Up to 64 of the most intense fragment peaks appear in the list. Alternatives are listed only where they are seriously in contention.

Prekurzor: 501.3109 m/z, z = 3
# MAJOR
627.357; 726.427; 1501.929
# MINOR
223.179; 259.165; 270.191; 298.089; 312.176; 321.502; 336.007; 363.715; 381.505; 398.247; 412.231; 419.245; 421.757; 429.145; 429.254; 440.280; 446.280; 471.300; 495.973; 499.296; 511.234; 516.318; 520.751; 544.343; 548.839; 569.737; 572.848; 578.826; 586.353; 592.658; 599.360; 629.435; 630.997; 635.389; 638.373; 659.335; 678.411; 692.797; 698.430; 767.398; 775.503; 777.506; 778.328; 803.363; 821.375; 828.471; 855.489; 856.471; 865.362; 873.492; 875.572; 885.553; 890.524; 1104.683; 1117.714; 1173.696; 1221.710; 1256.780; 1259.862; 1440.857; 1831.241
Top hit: RLQTQVFKLGLAK
Probability correct: 99%
Next best: none
Mods: none
Elemental formula: C69H120N20O17
Monoisotopic mass: 1500.9140 Da
Mass error: -2.1 ppm
Matched intensity: 60%
Backbone bonds with an ion: 8 of 12
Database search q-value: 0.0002
From protein: Small ribosomal subunit protein uS4 (Rps9, Q6ZWN5)
Position in protein: 109-121
Observed mass: 1500.911 Da
Interpreted peaks: b2 270.191, b6++ 363.715, b3 398.247, a4 471.300, b4 499.296, b9-H2O++ 548.839, b10++ 586.353, a5 599.360, b5 627.357, y6 629.435, b12++ 678.411, a6 698.430, b6 726.427, b7-H2O 855.489, b7-NH3 856.471, b7 873.492, y8 875.572, y10 1104.683, precursor 1501.929

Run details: Species: Mus musculus. The protease here was trypsin. The instrument used was timsTOF Pro. Fragment m/z values are singly charged equivalents where a charge could be assigned, and as recorded otherwise.